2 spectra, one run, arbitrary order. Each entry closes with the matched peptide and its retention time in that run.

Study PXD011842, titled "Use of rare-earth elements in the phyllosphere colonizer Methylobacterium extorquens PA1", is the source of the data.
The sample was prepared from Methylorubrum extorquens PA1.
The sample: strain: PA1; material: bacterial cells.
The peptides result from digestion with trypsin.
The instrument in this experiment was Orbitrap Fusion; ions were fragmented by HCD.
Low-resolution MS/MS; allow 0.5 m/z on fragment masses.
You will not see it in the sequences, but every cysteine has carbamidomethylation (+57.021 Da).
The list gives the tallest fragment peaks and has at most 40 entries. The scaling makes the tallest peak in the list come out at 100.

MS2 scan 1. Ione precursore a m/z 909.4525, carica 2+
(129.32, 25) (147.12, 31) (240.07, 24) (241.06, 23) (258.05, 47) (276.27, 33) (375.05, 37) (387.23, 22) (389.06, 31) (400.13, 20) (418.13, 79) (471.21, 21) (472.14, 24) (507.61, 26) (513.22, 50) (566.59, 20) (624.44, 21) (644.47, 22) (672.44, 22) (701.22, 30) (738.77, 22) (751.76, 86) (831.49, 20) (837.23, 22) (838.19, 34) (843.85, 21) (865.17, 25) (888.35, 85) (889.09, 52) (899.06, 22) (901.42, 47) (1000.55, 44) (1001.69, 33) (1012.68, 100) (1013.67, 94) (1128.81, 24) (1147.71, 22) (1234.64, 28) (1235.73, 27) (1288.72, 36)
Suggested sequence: [Carbamyl]-TGDTLCDPKDAVILEK (90%)
What each peak is: 147.12 -> y1, 276.27 -> y2, 389.06 -> y3, 400.13 -> b4-H2O, 418.13 -> b4, 513.22 -> b5-H2O, 644.47 -> y11^2, 672.44 -> y6, 701.22 -> y12^2, 751.76 -> y13^2, 901.42 -> precursor-NH3^2, 1012.68 -> y9
tR = 62.8 min

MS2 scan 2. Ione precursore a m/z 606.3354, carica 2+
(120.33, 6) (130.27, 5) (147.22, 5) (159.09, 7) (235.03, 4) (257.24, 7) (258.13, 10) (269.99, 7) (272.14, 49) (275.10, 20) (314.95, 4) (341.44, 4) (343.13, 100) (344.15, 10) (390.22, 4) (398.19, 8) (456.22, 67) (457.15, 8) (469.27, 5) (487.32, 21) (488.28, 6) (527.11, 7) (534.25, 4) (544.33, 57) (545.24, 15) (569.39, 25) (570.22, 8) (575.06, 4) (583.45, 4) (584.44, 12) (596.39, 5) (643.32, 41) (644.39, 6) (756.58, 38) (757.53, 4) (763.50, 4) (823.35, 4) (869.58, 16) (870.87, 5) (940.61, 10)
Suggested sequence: [Carbamyl]-DLALLVGPDQK (90%)
What each peak is: 147.22 -> y1, 159.09 -> b1, 257.24 -> y2-H2O, 258.13 -> y2-NH3, 272.14 -> b2, 275.10 -> y2, 343.13 -> b3, 390.22 -> y3, 456.22 -> b4, 457.15 -> b4 isotope, 469.27 -> y4-H2O, 487.32 -> y4, 488.28 -> y4 isotope, 544.33 -> y5, 545.24 -> y5 isotope, 569.39 -> b5, 570.22 -> b5 isotope, 643.32 -> y6, 644.39 -> y6 isotope, 756.58 -> y7, 757.53 -> y7 isotope, 869.58 -> y8, 940.61 -> y9
tR = 89.5 min